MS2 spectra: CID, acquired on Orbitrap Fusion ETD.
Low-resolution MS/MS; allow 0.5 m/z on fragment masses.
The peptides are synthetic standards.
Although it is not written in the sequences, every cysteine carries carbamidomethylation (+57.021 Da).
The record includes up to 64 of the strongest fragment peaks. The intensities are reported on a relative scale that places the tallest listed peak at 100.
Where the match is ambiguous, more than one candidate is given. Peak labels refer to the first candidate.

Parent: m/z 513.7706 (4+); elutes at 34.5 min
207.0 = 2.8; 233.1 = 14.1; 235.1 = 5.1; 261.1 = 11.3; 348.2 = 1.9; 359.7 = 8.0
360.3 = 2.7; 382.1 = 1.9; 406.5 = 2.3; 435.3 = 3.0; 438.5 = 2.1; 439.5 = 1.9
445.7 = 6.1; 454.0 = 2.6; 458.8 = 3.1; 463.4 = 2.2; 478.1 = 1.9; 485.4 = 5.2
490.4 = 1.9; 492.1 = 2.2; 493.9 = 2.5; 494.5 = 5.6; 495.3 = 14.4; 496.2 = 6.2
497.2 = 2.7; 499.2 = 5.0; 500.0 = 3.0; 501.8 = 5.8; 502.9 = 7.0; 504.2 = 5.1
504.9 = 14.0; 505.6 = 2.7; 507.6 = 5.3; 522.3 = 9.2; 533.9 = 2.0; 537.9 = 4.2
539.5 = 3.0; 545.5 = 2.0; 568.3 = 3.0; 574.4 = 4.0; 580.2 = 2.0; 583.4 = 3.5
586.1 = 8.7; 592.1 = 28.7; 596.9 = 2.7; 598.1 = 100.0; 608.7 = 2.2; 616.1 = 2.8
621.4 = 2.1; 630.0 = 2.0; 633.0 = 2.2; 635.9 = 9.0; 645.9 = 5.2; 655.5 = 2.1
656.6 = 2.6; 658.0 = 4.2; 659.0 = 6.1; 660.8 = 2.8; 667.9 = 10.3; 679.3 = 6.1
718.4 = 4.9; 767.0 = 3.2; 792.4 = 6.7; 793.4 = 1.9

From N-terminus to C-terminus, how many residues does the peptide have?
19 residues long.

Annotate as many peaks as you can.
{"y3 +LFR": 435.3, "y4 +S": 522.3, "y17³⁺": 598.1, "y18³⁺ +L": 635.9, "b2 +FL": 261.1, "b13²⁺": 667.9, "y17-H2O³⁺": 592.1, "a2": 233.1}

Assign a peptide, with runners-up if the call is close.
FLASTPGHSHTPTPVSLFR (99%)

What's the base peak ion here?
m/z 598.1: y17³⁺, the last 17 residues (ASTPGHSHTPTPVSLFR), charge 3+.